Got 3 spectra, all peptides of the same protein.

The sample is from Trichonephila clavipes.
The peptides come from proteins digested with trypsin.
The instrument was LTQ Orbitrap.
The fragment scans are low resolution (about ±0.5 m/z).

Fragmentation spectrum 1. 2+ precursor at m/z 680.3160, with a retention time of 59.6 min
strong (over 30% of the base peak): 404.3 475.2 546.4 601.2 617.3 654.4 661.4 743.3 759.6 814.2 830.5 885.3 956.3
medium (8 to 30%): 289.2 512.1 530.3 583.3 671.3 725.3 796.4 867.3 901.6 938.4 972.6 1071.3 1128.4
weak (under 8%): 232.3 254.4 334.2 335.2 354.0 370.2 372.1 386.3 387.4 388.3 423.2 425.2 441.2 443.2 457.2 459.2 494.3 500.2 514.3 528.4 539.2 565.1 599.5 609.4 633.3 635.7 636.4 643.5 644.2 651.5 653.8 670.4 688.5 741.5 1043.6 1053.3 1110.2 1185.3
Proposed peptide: GGDSAAAAAAAAADGGR (prob. 99%)
Annotation:
* 232.3 = y2
* 289.2 = y3
* 370.2 = b5-18
* 386.3 = y4-18
* 388.3 = b5
* 404.3 = y4
* 441.2 = b6-18
* 457.2 = y5-18
* 459.2 = b6
* 475.2 = y5
* 512.1 = b7-18
* 530.3 = b7
* 546.4 = y6
* 583.3 = b8-18
* 601.2 = b8
* 617.3 = y7
* 644.2 = a9
* 670.4 = y8-18
* 688.5 = y8
* 725.3 = b10-18
* 743.3 = b10
* 759.6 = y9
* 796.4 = b11-18
* 814.2 = b11
* 830.5 = y10
* 867.3 = b12-18
* 885.3 = b12
* 901.6 = y11
* 938.4 = b13-18
* 956.3 = b13
* 972.6 = y12
* 1043.6 = y13
* 1053.3 = b14-18
* 1071.3 = b14
* 1128.4 = b15

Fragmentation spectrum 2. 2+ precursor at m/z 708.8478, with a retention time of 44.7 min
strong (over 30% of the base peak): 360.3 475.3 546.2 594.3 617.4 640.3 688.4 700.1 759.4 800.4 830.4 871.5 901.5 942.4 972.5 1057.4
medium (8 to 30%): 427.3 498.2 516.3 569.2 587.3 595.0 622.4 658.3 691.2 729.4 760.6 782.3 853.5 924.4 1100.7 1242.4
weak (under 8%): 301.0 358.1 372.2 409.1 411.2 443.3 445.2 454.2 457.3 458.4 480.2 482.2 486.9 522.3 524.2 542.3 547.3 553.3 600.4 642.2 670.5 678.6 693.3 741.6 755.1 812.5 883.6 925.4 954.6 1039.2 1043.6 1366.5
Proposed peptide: GGDSGAAAAAAAADGKR (prob. 99%)
Annotation:
* 360.3 = y3
* 427.3 = b6-18
* 445.2 = b6
* 457.3 = y4-18
* 475.3 = y4
* 486.9 = y11(2+)
* 498.2 = b7-18
* 516.3 = b7
* 522.3 = y12(2+)
* 546.2 = y5
* 547.3 = y5 13C
* 569.2 = b8-18
* 587.3 = b8
* 594.3 = y14(2+)
* 600.4 = y6-17
* 617.4 = y6
* 640.3 = b9-18
* 658.3 = b9
* 670.5 = y7-18
* 688.4 = y7
* 700.1 = p-18(2+)
* 729.4 = b10
* 759.4 = y8
* 760.6 = y8 13C
* 782.3 = b11-18
* 800.4 = b11
* 812.5 = y9-18
* 830.4 = y9
* 853.5 = b12-18
* 871.5 = b12
* 883.6 = y10-18
* 901.5 = y10
* 924.4 = b13-18
* 925.4 = b13-18 13C
* 942.4 = b13
* 954.6 = y11-18
* 972.5 = y11
* 1043.6 = y12
* 1057.4 = b14
* 1100.7 = y13

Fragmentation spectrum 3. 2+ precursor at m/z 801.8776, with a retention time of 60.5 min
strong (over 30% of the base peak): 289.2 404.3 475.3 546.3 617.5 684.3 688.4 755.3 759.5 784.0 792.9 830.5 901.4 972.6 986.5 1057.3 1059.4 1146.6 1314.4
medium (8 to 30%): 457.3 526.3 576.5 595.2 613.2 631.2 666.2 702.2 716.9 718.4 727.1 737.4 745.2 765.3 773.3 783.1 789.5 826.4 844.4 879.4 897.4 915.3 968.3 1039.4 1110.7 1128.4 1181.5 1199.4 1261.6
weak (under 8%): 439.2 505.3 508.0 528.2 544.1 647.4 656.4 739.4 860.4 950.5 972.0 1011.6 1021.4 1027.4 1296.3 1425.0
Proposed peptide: LGGGGDSSAAAAAAAADGGR (prob. 99%)
Annotation:
* 289.2 = y3
* 404.3 = y4
* 439.2 = b6-18
* 457.3 = b6
* 475.3 = y5
* 526.3 = b7-18
* 528.2 = y6-18
* 544.1 = b7
* 546.3 = y6
* 613.2 = b8-18
* 617.5 = y7
* 631.2 = b8
* 684.3 = b9-18
* 688.4 = y8
* 702.2 = b9
* 716.9 = y18(2+)
* 745.2 = y19(2+) or a10
* 755.3 = b10-18
* 759.5 = y9
* 773.3 = b10
* 792.9 = p-18(2+)
* 826.4 = b11-18
* 830.5 = y10
* 844.4 = b11
* 897.4 = b12-18
* 901.4 = y11
* 915.3 = b12
* 968.3 = b13-18
* 972.6 = y12
* 986.5 = b13
* 1039.4 = b14-18
* 1057.3 = b14
* 1059.4 = y13
* 1110.7 = b15-18
* 1128.4 = b15
* 1146.6 = y14
* 1181.5 = b16-18
* 1199.4 = b16
* 1261.6 = y15
* 1314.4 = b17

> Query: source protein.
Major ampullate spidroin 3B variant 3 (MaSp3B3, A0A8X6WIM3).